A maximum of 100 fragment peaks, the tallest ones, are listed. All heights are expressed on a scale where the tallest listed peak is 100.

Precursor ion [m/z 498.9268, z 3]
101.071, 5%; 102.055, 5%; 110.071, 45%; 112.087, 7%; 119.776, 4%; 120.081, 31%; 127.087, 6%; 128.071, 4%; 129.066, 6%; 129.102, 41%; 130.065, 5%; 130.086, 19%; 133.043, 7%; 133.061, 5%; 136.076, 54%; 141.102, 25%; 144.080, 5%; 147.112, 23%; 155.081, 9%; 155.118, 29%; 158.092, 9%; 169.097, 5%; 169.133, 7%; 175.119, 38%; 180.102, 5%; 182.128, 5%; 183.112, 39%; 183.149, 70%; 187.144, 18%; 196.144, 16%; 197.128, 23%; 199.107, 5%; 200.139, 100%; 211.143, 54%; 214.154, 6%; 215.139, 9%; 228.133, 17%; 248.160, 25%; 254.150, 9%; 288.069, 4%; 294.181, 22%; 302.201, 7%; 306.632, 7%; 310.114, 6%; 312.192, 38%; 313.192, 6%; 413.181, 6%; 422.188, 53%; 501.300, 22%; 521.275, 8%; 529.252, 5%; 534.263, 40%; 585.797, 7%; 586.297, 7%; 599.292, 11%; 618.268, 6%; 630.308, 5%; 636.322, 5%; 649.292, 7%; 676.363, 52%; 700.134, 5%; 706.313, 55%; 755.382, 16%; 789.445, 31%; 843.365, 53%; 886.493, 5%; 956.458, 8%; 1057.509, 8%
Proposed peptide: NLPLTIHGDGSNTR
Confidence: high
Mods: none
Chemical formula: C62H103N21O22
Calculated mass: 1493.7587 Da
Mass error: -0.1 ppm
Matched intensity: 41%
Bond coverage: 9 of 13
Protein match: NAD(P)-binding domain-containing protein (PHATRDRAFT_47152, B7G2N7)
Measured neutral mass: 1493.759 Da
Order taken from the database: N1-L2, G10-T13
Peak labels:
ion	m/z
a2	200.14
y7	706.31
y8++	422.19
y8	843.37
imm(H)	110.07
y5	534.26
internal PLT	312.19
y1	175.12
internal PLT-H2O	294.18
b2	228.13
y1-NH3	158.09
y10	1057.51
y9	956.46
y6	649.29
y11++ isotope	586.30
imm(R-NH3)	112.09
y11++	585.80
y8-H2O++	413.18
internal HGD	310.11
y10++	529.25

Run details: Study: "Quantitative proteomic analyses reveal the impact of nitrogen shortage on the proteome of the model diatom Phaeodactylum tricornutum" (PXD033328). Species sampled: Phaeodactylum tricornutum. Sample details: strain: Pt1 CCMP2561; material: cells; time: 7 days. The sample was digested using trypsin. Instrument used: Q Exactive HF. Fragmentation used: HCD.